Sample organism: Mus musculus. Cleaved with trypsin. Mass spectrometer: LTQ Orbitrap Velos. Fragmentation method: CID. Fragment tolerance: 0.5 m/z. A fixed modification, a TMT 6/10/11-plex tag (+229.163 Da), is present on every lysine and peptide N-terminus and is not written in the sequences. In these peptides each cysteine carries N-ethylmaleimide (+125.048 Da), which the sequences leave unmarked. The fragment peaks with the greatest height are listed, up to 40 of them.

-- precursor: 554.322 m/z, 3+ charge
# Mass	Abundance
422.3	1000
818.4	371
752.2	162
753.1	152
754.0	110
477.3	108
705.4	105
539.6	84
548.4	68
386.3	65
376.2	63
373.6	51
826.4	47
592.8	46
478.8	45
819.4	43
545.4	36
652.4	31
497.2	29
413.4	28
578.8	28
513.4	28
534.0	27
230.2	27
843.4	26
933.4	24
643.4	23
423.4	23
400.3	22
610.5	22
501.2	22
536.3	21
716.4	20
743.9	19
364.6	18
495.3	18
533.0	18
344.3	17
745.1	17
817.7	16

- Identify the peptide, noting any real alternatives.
  RQLTDLCTK (prob. 0.99)

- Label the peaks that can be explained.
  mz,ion
376.2,y1 +K
477.3,y2 +T
705.4,y3 +C
818.4,y4 +L
933.4,y5 +D
386.3,b1 +R
843.4,b5
422.3,b5++
478.8,b6++ +L
592.8,b7++ +C
643.4,b8++ +T
497.2,b2-NH3
610.5,b3-NH3
826.4,b5-NH3
819.4,y4 isotope

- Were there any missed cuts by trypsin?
  1 altogether: after R1.

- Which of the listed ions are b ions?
  b1, b5, b6, b7 and b8.

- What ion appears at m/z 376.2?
  You are looking at y1 at m/z 376.2, which corresponds to the last residue (K), charge 1+.